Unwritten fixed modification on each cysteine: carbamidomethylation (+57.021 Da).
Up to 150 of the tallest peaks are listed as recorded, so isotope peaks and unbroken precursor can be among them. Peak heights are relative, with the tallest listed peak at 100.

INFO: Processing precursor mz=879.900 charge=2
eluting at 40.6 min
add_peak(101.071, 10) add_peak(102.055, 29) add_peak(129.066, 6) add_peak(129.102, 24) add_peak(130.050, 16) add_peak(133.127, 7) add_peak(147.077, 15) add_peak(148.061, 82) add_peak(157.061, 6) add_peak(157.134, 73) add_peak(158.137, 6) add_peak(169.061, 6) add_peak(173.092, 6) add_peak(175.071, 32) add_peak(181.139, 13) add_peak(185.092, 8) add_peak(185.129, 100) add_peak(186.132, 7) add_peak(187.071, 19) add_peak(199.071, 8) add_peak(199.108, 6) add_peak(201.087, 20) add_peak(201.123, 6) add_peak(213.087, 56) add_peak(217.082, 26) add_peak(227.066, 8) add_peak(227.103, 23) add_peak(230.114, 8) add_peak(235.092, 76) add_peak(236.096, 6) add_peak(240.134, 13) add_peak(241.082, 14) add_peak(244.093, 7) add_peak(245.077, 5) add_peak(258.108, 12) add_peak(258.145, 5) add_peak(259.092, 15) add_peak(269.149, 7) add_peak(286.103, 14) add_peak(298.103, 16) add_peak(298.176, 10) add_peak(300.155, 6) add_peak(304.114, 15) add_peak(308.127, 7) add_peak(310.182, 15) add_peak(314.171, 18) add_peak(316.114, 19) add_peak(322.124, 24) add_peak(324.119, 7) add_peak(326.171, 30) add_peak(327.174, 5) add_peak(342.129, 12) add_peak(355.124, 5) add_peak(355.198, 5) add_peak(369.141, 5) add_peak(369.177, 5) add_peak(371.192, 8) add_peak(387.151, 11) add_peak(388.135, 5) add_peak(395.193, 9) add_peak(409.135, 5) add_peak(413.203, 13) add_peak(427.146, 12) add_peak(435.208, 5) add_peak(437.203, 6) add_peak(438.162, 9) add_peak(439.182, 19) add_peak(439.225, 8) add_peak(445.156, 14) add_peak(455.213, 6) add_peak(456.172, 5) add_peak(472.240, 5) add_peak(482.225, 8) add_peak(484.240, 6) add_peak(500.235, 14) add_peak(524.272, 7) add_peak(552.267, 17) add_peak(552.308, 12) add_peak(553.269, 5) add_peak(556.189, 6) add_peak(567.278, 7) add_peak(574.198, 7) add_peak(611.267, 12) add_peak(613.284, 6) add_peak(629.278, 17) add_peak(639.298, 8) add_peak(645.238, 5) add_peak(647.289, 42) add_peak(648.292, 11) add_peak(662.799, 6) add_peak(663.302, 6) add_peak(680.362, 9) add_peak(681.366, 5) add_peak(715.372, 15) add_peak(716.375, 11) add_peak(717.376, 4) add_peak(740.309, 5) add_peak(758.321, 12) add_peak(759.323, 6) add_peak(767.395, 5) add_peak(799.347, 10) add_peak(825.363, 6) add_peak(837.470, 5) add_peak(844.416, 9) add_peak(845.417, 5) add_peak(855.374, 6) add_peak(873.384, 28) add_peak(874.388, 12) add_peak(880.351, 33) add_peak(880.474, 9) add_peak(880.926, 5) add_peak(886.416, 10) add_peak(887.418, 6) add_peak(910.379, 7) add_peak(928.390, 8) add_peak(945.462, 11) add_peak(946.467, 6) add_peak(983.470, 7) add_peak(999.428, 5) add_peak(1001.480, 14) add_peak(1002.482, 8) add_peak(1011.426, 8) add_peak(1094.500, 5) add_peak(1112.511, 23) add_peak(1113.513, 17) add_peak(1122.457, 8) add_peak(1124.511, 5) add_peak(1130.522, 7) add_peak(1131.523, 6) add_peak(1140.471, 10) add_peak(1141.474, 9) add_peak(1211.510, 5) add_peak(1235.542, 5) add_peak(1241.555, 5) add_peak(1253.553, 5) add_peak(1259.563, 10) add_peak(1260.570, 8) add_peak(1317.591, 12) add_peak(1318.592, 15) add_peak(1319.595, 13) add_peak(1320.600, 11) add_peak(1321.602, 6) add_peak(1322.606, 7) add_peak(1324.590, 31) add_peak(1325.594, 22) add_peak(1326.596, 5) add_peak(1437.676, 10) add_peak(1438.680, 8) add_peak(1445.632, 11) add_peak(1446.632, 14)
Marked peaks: 148.061 is y1 +E | 235.092 is y2 +S | 322.124 is y3 +S | 435.208 is y4 +I | 647.289 is y6 +PD | 873.384 is y8 +PE | 1001.480 is y9 +K | 1130.522 is y10 +E | 1259.563 is y11 +E | 1445.632 is y13 +GE | 185.129 is b2 +LA | 314.171 is b3 +E | 371.192 is b4 +G | 500.235 is b5 +E | 629.278 is b6 +E | 758.321 is b7 +E | 886.416 is b8 +K | 983.470 is b9 +P | 1112.511 is b10 +E | 1324.590 is b12 +PD | 662.799 is b12++ | 1437.676 is b13 +I | 130.050 is y1-H2O | 217.082 is y2-H2O | 304.114 is y3-H2O | 855.374 is y8-H2O | 1241.555 is y11-H2O | 482.225 is b5-H2O | 611.267 is b6-H2O | 740.309 is b7-H2O | 1094.500 is b10-H2O | 157.134 is a2 | 472.240 is a5 | 147.077 is int(SS-CO) | 157.061 is int(SS-H2O) | 169.061 is int(EG-H2O) | 173.092 is int(AE-CO) | 175.071 is int(SS) | 185.092 is int(PD-CO) | 187.071 is int(EG) | 199.108 is int(PE-CO) | 201.087 is int(AE) | 201.123 is int(IS) | 213.087 is int(PD) | 227.103 is int(PE) | 240.134 is int(EK-H2O) | 241.082 is int(EE-H2O) | 258.108 is int(AEG) | 258.145 is int(EK) | 259.092 is int(EE) | 298.103 is int(EGE-H2O) | 316.114 is int(EGE) | 324.119 is int(EPD-H2O) | 326.171 is int(PDI) | 342.129 is int(EPD) | 355.198 is int(EKP) | 387.151 is int(AEGE) | 388.135 is int(EEE) | 413.203 is int(PDIS) | 439.182 is int(PEPD) | 445.156 is int(EGEE) | 455.213 is int(EPDI) | 484.240 is int(EEKP) | 552.267 is int(PEPDI) | 639.298 is int(PEPDIS) | 102.055 is imm(E) | 158.137 is a2 iso1 | 186.132 is b2 iso1 | 236.096 is y2 iso1 | 327.174 is int(PDI) iso1 | 553.269 is int(PEPDI) iso1 | 648.292 is y6 iso1 | 663.302 is b12++ iso1 | 759.323 is b7 iso1 | 874.388 is y8 iso1 | 887.418 is b8 iso1 | 1002.482 is y9 iso1 | 1113.513 is b10 iso1 | 1131.523 is y10 iso1 | 1260.570 is y11 iso1 | 1325.594 is b12 iso1 | 1326.596 is b12 iso2 | 1438.680 is b13 iso1 | 1446.632 is y13 iso1
Proposed peptide: LAEGEEEKPEPDISSE [very high]
PTMs: none
Molecular formula: C73H115N17O33
Monoisotopic mass: 1757.7843 Da
Share of listed intensity explained: 71%
Protein match: Heterochromatin protein 1-binding protein 3 (HP1BP3, Q5SSJ5)
Residues: 57-72
Organism: Homo sapiens
Stretches of unproven order: L1-A2, P11-D12

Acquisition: Derived from Homo sapiens. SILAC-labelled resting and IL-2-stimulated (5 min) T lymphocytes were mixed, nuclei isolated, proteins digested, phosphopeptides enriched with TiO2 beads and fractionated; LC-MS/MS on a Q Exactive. Sample conditions: material: T lymphocyte nuclei; extract: TiO2 phosphopeptide enrichment; silac mix: resting vs IL-2 stimulated 5 min. Fragmentation = HCD.